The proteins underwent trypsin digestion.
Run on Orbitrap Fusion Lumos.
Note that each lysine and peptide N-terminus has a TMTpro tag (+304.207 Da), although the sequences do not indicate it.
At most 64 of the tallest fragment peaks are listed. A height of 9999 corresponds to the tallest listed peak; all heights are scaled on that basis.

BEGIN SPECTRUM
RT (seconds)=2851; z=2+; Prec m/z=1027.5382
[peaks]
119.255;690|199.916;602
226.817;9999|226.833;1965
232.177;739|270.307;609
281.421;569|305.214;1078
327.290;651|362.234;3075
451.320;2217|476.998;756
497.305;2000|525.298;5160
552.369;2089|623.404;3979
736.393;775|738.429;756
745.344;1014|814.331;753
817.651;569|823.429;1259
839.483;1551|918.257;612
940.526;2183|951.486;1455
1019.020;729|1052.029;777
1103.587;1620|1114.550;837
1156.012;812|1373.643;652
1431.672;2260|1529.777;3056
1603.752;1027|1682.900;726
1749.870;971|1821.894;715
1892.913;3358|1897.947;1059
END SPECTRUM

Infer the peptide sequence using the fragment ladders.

Precursor m/z = 1027.5382, charge = 2+, neutral mass = 2053.062 Da.

y series from the C-terminal end, starting value H2O + H+ (19.018):
y1 451.320: +432.302 = K(+304.21)
y2 552.369: +101.049 = T
y3 623.404: +71.035 = A
y4 738.429: +115.025 = D
y5 839.483: +101.054 = T
y6 940.526: +101.043 = T
y7 1103.587: +163.061 = Y
y 1529.777: +426.190 = a gap, left open
Subtract the last y ion from the whole peptide (MH+): 524.29 = a gap consistent with G + Y, after taking off the terminal +304.21

b fragments, read from the N-terminus, starting with one proton (1.007):
b1 362.234: +361.227 = G with the terminal +304.21
b2 525.298: +163.064 = Y
b4 736.393: +211.095 = a gap consistent with N + P
b5 823.429: +87.036 = S
b6 951.486: +128.057 = Q
b7 1114.550: +163.064 = Y
b 1431.672: +317.122 = a gap consistent with M + W
b 1603.752: +172.080 = a gap consistent with A + T
End of the b ladder to MH+ - H2O: 432.31 = K(+304.21)

That gives GY(211.095 Da)SQYTTDATK; these steps do not settle the rest.

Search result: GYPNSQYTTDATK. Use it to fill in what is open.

211.095 Da is PN, whose residues add up to 211.096.
Calculated mass 2053.061 Da; observed 2053.062 Da.

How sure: almost certain, 99%
Peaks accounted for: 525.298: b2, 623.404: y3, 362.234: b1, 1529.777: y11, 1431.672: b10, 451.320: y1, 940.526: y6, 552.369: y2, 497.305: a2, 1103.587: y7, 839.483: y5, 951.486: b6, 823.429: b5, 305.214: tag ion, 1603.752: b12, 1114.550: b7, 736.393: b4, 738.429: y4, 1019.020: precursor-NH3^2+